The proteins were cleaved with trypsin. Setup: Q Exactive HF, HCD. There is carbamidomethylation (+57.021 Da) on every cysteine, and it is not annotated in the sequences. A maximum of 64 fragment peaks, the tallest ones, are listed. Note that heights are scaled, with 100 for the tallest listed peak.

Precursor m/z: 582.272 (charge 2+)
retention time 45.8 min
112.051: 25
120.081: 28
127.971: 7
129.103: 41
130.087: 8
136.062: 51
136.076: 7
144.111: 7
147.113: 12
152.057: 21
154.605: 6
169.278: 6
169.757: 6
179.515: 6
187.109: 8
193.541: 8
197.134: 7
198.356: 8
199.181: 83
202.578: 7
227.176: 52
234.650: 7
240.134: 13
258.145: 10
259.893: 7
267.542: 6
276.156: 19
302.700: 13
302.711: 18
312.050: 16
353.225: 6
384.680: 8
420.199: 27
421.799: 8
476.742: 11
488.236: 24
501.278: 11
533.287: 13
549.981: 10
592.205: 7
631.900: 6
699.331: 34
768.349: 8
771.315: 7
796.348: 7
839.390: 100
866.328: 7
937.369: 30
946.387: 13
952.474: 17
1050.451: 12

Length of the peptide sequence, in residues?
A total of 10 residues.

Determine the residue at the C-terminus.
Lysine, K.

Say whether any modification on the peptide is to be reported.
Yes, this peptide carries phosphorylation on S4.

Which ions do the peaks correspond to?
147.113 y1+ +K | 276.156 y2+ +E | 488.236 y4+ +PD | 699.331 y6+ +PN | 866.328 y7+ +S(+79.97) | 937.369 y8+ +A | 1050.451 y9+ +L | 227.176 b2+ +IL | 129.103 y1-H2O+ | 130.087 y1-NH3+ | 258.145 y2-H2O+ | 768.349 y7-H3PO4+ | 384.680 y7-H3PO4++ | 839.390 y8-H3PO4+ | 420.199 y8-H3PO4++ | 952.474 y9-H3PO4+ | 476.742 y9-H3PO4++ | 199.181 a2+ | 533.287 precursor-H3PO4++

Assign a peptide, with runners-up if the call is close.
ILAS(+79.97)PNPDEK
Confidence: very strong, 99%

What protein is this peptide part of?
Syntaxin-1A (STX1A, Q16623), residues 61 to 70.

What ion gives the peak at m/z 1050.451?
m/z 1050.451 is identified as y9+, representing the last 9 residues (LASPNPDEK), charge 1+.